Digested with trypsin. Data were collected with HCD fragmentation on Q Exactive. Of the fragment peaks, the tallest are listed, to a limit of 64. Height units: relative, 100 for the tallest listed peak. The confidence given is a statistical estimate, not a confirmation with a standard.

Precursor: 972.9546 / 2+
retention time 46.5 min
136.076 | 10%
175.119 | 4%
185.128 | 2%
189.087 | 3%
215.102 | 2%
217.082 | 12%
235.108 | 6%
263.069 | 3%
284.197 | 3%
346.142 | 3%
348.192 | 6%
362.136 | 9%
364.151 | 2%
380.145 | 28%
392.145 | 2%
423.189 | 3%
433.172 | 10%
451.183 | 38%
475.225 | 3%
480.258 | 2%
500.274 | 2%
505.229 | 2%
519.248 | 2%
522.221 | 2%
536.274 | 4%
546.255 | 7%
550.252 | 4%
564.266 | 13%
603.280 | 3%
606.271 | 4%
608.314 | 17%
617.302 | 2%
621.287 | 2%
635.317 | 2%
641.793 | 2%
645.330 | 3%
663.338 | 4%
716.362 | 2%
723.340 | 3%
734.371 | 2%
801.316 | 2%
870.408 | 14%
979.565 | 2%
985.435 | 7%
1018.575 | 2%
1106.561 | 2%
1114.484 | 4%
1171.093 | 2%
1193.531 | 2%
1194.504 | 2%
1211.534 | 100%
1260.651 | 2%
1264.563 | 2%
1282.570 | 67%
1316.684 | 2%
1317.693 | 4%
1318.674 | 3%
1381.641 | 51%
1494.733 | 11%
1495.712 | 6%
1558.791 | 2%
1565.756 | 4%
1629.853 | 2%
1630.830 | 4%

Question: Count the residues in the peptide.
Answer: 17 residues in total.

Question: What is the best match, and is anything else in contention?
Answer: SEYAIVAPEDFDQSAFR - 0.99

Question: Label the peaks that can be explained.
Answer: 136.076 (imm(Y)); 175.119 (y1); 185.128 (int AI); 189.087 (a2); 217.082 (b2); 235.108 (int YA); 284.197 (int AIV); 346.142 (int EYA-H2O); 348.192 (int YAI); 362.136 (b3-H2O); 364.151 (int EYA); 380.145 (b3); 392.145 (int EDF); 423.189 (a4); 433.172 (b4-H2O); 451.183 (b4); 480.258 (y4); 536.274 (a5); 546.255 (b5-H2O); 564.266 (b5); 606.271 (y10++); 608.314 (y5); 641.793 (y11++); 645.330 (b6-H2O); 663.338 (b6); 716.362 (b7-H2O); 723.340 (y6); 734.371 (b7); 870.408 (y7); 985.435 (y8); 1114.484 (y9); 1193.531 (y10-H2O); 1194.504 (y10-NH3); 1211.534 (y10); 1264.563 (y11-H2O); 1282.570 (y11); 1381.641 (y12); 1494.733 (y13); 1565.756 (y14)

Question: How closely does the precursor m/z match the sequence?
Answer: Taking 972.9523 as the calculated m/z, the error equals +2.3 ppm.

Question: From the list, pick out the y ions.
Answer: y1, y4, y5, y6, y7, y8, y9, y10, y11, y12, y13 and y14.

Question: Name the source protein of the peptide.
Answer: Flavin reductase like domain-containing protein (ANACAC_01354, B0MCR2, Anaerostipes caccae), residues 28 to 44.